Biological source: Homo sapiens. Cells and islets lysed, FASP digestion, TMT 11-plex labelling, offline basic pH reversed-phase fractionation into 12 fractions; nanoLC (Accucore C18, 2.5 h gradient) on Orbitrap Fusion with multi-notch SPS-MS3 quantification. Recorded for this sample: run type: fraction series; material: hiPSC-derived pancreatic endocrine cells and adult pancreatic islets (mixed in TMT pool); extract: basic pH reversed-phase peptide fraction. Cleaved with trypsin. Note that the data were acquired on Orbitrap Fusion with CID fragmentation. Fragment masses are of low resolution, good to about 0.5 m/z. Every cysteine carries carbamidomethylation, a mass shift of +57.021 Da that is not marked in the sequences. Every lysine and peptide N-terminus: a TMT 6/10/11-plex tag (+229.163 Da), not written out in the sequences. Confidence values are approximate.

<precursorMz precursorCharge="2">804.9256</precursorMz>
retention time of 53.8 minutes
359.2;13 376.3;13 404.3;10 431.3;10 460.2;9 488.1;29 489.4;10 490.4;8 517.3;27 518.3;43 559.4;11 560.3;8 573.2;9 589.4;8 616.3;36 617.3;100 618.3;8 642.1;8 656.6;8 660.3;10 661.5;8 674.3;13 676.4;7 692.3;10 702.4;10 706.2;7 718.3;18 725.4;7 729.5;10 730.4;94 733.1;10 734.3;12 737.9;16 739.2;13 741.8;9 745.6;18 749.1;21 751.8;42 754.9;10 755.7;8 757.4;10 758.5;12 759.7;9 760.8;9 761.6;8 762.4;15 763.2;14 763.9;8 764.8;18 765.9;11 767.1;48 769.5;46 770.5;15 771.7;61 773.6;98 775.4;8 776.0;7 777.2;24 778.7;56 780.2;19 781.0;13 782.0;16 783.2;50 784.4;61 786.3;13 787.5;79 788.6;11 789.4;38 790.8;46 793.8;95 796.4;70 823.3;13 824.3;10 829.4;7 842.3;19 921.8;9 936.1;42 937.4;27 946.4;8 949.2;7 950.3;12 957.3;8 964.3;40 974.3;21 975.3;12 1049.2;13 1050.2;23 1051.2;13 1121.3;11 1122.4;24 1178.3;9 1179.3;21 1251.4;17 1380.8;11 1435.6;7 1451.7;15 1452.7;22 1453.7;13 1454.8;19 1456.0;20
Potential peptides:
1. EEATYLLEQQR - 99%
Share of listed intensity explained: 8% | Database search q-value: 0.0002 | Protein's organism: Homo sapiens | Measured neutral mass: 1607.837 Da
What each peak is: 786.3 y6 | 949.2 y7 | 1050.2 y8 | 1121.3 y9 | 488.1 b2 | 823.3 b5 | 936.1 b6 | 1049.2 b7 | 1178.3 b8 | 642.1 b4-H2O | 1051.2 y8 13C